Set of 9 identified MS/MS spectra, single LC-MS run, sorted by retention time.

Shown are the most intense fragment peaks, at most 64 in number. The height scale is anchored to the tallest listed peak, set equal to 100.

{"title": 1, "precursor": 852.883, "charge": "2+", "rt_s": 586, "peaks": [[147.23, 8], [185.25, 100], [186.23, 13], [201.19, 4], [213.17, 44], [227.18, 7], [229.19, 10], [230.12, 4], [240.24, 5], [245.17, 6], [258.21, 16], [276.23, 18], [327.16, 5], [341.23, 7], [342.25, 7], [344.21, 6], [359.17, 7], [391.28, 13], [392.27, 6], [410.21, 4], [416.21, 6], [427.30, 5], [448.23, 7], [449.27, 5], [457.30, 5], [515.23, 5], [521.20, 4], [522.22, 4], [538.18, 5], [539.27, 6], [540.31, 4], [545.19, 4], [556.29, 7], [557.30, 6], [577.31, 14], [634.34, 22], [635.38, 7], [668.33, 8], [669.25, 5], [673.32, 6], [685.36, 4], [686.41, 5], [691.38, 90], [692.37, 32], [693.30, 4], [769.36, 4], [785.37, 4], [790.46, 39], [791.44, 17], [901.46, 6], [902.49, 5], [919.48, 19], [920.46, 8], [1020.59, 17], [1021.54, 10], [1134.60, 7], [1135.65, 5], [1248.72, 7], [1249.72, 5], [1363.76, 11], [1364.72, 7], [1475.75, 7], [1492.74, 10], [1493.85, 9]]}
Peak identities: [(185.25, "a2"), (691.38, "y7"), (213.17, "b2"), (790.46, "y8"), (692.37, "y7 isotope"), (634.34, "y6"), (919.48, "y9"), (276.23, "y2"), (1020.59, "y10"), (791.44, "y8 isotope"), (258.21, "y2-H2O"), (577.31, "y5"), (391.28, "y3"), (1363.76, "y13"), (1021.54, "y10 isotope"), (1492.74, "y14"), (1493.85, "y14 isotope"), (147.23, "y1"), (920.46, "y9 isotope"), (668.33, "b6-NH3"), (1475.75, "y14-NH3"), (1364.72, "y13 isotope"), (1248.72, "y12"), (342.25, "b3"), (1134.60, "y11"), (635.38, "y6 isotope"), (901.46, "y9-H2O"), (457.30, "b4"), (1135.65, "y11 isotope"), (1249.72, "y12 isotope"), (669.25, "b6-NH3 isotope"), (769.36, "b7-NH3"), (685.36, "b6")]
Putative IDs:
* LVEDNNTEVGGGEDEK: very strong, 99%
Modifications: none; Protein match: Density-regulated protein (552539, A0A7M7R9D6); Stretches of unproven order: L1-V2, G12-E13

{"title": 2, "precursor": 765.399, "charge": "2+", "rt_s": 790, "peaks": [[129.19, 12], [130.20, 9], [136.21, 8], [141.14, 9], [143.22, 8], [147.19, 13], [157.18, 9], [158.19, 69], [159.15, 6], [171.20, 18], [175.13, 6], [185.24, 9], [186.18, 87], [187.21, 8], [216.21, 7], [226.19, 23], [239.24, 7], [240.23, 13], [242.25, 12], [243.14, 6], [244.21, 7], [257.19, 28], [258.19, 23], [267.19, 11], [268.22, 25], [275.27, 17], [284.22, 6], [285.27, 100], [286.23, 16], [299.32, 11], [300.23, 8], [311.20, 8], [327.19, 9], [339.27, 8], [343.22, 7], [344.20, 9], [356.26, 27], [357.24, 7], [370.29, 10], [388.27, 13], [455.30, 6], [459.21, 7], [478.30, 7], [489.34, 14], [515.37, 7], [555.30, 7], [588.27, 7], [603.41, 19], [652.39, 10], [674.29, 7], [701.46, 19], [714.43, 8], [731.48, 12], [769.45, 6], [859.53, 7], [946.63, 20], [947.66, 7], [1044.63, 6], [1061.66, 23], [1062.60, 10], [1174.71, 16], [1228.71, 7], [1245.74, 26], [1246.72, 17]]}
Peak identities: [(285.27, "b3"), (186.18, "b2"), (158.19, "a2"), (257.19, "a3 or y2-H2O"), (356.26, "b4"), (1245.74, "y11"), (268.22, "b3-NH3"), (1061.66, "y9"), (946.63, "y8"), (603.41, "y5"), (1246.72, "y11 isotope"), (275.27, "y2"), (1174.71, "y10"), (489.34, "y4"), (388.27, "y3"), (147.19, "y1"), (129.19, "y1-H2O"), (731.48, "y6"), (267.19, "b3-H2O"), (1062.60, "y9 isotope"), (370.29, "y3-H2O"), (714.43, "y6-NH3"), (339.27, "b4-NH3"), (1228.71, "y11-NH3"), (357.24, "b4 isotope"), (859.53, "y7"), (947.66, "y8 isotope"), (1044.63, "y9-NH3")]
Putative IDs:
* NAVALDSQQNTIQK: very strong, 99%
Modifications: none; Protein match: Transcription elongation factor SPT5 (LOC413814, A0A7M7G8V2); Stretches of unproven order: N1-A2

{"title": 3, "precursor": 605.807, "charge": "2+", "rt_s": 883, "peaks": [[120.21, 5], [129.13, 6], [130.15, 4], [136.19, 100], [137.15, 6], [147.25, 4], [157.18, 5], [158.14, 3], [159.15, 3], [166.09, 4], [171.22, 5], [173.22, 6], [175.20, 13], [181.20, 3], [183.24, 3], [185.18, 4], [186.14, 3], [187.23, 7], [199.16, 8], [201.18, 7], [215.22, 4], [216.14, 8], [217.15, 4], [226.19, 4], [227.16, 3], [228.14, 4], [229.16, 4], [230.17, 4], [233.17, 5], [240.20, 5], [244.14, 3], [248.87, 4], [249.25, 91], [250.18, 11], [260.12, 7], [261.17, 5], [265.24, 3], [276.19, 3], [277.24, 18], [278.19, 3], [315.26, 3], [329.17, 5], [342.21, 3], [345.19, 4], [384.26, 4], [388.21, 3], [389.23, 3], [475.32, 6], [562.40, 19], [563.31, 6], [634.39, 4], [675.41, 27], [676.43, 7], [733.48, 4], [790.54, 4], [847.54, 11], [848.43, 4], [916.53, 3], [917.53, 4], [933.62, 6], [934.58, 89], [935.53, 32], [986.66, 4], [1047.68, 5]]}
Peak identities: [(249.25, "a2"), (934.58, "y9"), (935.53, "y9 isotope"), (675.41, "y6"), (562.40, "y5"), (277.24, "b2"), (175.20, "y1"), (847.54, "y8"), (676.43, "y6 isotope"), (563.31, "y5 isotope"), (475.32, "y4"), (157.18, "y1-H2O"), (1047.68, "y10"), (790.54, "y7"), (917.53, "y9-NH3"), (848.43, "y8 isotope"), (388.21, "y3"), (916.53, "y9-H2O")]
Putative IDs:
* YISGDISSNVR: very strong, 99%
Modifications: none; Protein match: Large ribosomal subunit protein mL46 (LOC413989, A0A7M7RA01); Stretches of unproven order: N9-V10

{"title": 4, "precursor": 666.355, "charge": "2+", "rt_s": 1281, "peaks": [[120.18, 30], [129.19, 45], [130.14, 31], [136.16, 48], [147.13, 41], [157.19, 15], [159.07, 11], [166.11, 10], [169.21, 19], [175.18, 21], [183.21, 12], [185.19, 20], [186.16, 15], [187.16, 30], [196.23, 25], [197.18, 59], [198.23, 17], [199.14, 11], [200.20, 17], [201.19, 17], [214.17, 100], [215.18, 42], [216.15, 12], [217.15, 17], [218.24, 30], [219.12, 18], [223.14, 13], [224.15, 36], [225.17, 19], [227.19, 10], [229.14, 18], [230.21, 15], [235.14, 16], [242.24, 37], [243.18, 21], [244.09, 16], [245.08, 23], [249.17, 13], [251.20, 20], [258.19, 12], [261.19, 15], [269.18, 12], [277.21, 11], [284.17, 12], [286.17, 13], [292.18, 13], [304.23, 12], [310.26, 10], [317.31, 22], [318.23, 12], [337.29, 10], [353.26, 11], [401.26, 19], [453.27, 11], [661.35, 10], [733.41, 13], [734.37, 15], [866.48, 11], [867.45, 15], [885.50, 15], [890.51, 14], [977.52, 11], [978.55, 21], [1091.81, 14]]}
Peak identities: [(214.17, "a2"), (129.19, "y1-H2O"), (147.13, "y1"), (242.24, "b2"), (224.15, "b2-H2O"), (218.24, "y2"), (317.31, "y3"), (201.19, "y2-NH3"), (200.20, "y2-H2O"), (885.50, "b8-NH3"), (733.41, "y7"), (453.27, "b4-NH3"), (977.52, "y9"), (337.29, "b3-H2O")]
Putative IDs:
* QIIDESSEIVAK: very strong, 99%
Modifications: none; Protein match: Pseudouridylate synthase 1 homolog (LOC551700, A0A7M7IL44); Stretches of unproven order: Q1-I2, D4-E5, S6-I9

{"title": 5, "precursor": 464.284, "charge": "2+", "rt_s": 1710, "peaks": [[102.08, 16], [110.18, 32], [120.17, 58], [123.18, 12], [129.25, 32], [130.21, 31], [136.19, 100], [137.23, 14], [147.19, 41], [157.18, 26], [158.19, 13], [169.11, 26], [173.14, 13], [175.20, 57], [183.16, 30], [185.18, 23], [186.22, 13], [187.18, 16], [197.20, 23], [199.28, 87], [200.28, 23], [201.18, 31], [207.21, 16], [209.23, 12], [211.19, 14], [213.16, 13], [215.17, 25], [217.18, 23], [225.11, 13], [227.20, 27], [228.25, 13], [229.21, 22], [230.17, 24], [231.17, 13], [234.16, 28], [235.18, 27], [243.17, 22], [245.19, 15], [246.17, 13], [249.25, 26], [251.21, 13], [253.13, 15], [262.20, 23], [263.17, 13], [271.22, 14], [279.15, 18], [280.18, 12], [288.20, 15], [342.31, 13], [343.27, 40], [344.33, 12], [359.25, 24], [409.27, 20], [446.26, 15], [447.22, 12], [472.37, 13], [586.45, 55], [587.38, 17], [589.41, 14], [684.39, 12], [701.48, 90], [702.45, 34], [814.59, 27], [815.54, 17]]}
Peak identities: [(175.20, "y1"), (343.27, "b4"), (157.18, "y1-H2O"), (230.17, "b3"), (359.25, "y3"), (262.20, "y2"), (245.19, "y2-NH3"), (472.37, "y4")]
Putative IDs:
* SAAILIPSR: strong, 85%
Modifications: none; Protein match: GATOR complex protein DEPDC5 isoform X1 (LOC100576879, A0A7M7MSQ1); Stretches of unproven order: S1-A3

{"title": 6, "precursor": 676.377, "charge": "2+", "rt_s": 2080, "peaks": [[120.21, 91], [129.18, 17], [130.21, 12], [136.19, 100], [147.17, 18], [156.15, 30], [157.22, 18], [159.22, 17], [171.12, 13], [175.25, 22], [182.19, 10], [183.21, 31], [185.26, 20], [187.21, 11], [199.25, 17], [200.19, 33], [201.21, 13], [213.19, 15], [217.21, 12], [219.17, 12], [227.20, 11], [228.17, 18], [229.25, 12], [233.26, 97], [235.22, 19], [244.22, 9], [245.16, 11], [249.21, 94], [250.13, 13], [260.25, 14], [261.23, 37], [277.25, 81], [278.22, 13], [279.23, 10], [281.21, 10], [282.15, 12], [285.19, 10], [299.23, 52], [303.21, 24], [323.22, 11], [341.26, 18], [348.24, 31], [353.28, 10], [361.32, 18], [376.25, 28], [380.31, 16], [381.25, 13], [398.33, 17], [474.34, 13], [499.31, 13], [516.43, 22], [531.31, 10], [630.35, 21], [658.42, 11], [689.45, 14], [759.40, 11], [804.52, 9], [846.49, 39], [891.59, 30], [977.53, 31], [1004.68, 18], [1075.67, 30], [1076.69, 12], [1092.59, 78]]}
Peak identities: [(136.19, "imm(Y)"), (249.21, "a2"), (277.25, "b2"), (1092.59, "b10"), (348.24, "b3"), (891.59, "y8"), (1075.67, "y10"), (147.17, "y1"), (361.32, "y3"), (1004.68, "y9"), (129.18, "y1-H2O"), (689.45, "y6"), (260.25, "y2"), (474.34, "y4"), (1076.69, "y10 isotope"), (804.52, "y7")]
Putative IDs:
* IYALSDTNLTLK: very strong, 99%
Modifications: none; Protein match: Actin-interacting protein 1 (412495, A0A7M7RAR1); Stretches of unproven order: I1-Y2, T7-N8

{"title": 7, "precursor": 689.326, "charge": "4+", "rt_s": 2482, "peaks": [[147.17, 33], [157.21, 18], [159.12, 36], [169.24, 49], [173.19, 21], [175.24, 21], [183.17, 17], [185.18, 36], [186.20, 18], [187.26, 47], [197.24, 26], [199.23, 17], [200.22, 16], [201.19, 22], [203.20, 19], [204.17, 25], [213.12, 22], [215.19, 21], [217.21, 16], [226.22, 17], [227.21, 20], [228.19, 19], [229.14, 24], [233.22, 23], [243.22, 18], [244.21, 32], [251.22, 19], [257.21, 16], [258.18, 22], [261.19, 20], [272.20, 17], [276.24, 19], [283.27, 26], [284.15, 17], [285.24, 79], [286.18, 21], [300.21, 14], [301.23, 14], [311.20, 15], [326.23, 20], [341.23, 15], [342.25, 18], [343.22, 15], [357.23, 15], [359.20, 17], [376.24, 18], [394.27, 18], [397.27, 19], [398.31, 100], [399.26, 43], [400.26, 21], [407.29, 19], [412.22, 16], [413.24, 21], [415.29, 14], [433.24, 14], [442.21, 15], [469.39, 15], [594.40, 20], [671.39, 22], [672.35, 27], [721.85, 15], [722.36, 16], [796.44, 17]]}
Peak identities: [(398.31, "b3"), (285.24, "b2"), (147.17, "y1"), (594.40, "b5"), (276.24, "y2"), (407.29, "y3"), (796.44, "b7"), (257.21, "a2"), (721.85, "y12++")]
Putative IDs:
* FHIPVSDSADQDPVEAFHQQVMEK: strong, 90%
Modifications: none; Protein match: FACT complex subunit SSRP1 (726058, A0A7M7FYU6); Stretches of unproven order: F1-H2, P4-V5, S6-D7, S8-D12, P13-V21

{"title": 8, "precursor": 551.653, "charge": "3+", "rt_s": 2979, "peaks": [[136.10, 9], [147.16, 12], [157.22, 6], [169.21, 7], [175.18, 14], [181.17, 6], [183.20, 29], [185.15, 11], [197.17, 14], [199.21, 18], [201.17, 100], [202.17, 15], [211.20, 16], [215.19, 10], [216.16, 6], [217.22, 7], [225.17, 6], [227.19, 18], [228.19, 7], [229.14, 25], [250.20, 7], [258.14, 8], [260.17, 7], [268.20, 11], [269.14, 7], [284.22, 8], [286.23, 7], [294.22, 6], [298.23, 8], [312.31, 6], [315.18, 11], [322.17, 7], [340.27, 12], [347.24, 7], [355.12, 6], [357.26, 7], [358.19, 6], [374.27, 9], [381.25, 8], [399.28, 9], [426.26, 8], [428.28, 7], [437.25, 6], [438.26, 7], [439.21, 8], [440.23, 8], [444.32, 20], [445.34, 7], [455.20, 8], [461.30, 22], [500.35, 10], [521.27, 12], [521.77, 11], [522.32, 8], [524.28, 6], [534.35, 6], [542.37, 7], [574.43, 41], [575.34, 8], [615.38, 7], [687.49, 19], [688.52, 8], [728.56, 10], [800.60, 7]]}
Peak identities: [(201.17, "a2"), (574.43, "y5"), (229.14, "b2"), (461.30, "y4"), (444.32, "y4-NH3"), (687.49, "y6"), (211.20, "b2-H2O"), (147.16, "y1"), (340.27, "b3-H2O"), (374.27, "y3"), (575.34, "y5 isotope"), (455.20, "b4"), (357.26, "y3-NH3"), (445.34, "y4-NH3 isotope"), (260.17, "y2"), (800.60, "y7"), (437.25, "b4-H2O")]
Putative IDs:
* DIEPLPSTLILSNIK: very strong, 99%
Modifications: none; Protein match: Hemocytin isoform X1 (LOC411597, A0A7M7GRN2); Stretches of unproven order: D1-I2, E3-P4, L5-T8

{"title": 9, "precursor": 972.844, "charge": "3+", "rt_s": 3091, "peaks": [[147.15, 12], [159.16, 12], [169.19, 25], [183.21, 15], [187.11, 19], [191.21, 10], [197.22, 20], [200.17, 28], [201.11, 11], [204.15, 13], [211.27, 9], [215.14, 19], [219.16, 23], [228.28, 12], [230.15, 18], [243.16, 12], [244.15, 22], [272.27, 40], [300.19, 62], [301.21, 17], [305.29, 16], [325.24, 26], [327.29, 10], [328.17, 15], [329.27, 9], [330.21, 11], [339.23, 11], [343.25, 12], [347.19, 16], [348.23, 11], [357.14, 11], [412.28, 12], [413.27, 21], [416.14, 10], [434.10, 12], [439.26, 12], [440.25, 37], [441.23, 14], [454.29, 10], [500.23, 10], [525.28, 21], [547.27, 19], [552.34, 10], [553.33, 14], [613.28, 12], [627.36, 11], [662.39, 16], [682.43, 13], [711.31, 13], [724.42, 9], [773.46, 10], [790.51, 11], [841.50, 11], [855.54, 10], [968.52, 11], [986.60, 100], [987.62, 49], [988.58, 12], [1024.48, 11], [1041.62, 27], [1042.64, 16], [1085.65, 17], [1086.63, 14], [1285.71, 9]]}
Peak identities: [(986.60, "y9"), (300.19, "b2"), (987.62, "y9 isotope"), (272.27, "a2"), (1041.62, "b10"), (413.27, "b3"), (187.11, "y2-NH3"), (547.27, "y5"), (1085.65, "y10"), (305.29, "y3"), (1042.64, "b10 isotope"), (662.39, "y6"), (1086.63, "y10 isotope"), (204.15, "y2"), (159.16, "imm(W)"), (147.15, "y1"), (790.51, "y7"), (841.50, "b8"), (968.52, "y9-H2O"), (773.46, "y7-NH3"), (1285.71, "b12")]
Putative IDs:
* IWISNGGLAEIMTVFAQVPVQDLETGK: very strong, 99%
Modifications: none; Protein match: Very long-chain specific acyl-CoA dehydrogenase, mitochondrial (LOC412025, A0A7M7GP99); Stretches of unproven order: I1-W2, S4-L8, A9-E10, I11-M12, T13-Q17, P19-V20, L23-E24

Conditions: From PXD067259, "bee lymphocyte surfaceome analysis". Taxon: Apis mellifera. Hemolymph hemocytes pelleted, washed with EDTA-DPBS or EDTA-ABC, cell-surface shaving with trypsin 1 h at 37°C, supernatant further digested 16 h, Omix tip cleanup; nano LC (uPAC column) on Orbitrap Exploris 240, 60 min DDA shotgun. Sample conditions: material: hemocytes; extract: cell-surface tryptic shaving peptides. Protease for the digest: trypsin. Setup: Orbitrap Exploris 240, HCD. Low-resolution MS/MS; allow 0.5 m/z on fragment masses.